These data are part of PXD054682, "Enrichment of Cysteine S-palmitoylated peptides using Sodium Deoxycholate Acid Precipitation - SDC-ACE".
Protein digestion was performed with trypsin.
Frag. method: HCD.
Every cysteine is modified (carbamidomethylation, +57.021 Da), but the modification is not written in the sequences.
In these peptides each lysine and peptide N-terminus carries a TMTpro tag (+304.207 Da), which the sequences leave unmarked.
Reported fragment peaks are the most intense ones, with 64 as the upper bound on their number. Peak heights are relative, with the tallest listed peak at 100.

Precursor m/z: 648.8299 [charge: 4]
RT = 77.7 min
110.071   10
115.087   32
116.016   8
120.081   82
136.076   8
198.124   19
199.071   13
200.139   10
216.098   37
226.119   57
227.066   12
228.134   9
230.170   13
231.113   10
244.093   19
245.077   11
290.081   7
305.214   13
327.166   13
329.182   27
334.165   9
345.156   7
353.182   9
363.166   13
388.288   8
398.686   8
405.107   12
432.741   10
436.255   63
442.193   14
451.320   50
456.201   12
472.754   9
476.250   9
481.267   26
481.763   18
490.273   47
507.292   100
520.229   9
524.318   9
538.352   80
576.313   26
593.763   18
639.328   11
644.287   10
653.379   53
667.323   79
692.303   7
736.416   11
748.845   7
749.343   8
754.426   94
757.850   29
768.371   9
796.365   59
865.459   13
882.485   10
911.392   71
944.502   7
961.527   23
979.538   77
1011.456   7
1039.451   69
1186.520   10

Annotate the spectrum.
y1: 451.320
y2: 538.352
y3: 653.379
y4: 754.426
y5: 882.485
y6: 979.538
y6++: 490.273
b1: 436.255
b2: 507.292
b3: 667.323
b4: 796.365
b5: 911.392
b6: 1039.451
b7: 1186.520
y4-H2O: 736.416
y5-NH3: 865.459
y5-H2O++: 432.741
y6-H2O: 961.527
y6-H2O++: 481.267
y6-NH3++: 481.763
a3: 639.328
a4: 768.371
a6: 1011.456
int. PQ-CO: 198.124
int. NL-CO: 200.139
int. TN: 216.098
int. PQ: 226.119
int. ED-H2O: 227.066
int. NL: 228.134
int. DQ: 244.093
int. ED: 245.077
int. CE: 290.081
int. PQT: 327.166
int. TNL: 329.182
int. FTN-H2O: 345.156
int. FTN: 363.166
int. CED: 405.107
int. PQTD: 442.193
int. FTNL: 476.250
imm. F: 120.081
cleaved tag: 305.214

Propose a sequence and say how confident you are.
MACEDQFTNLVPQTDSK 0.99

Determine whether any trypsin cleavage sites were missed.
Missed cleavages: none.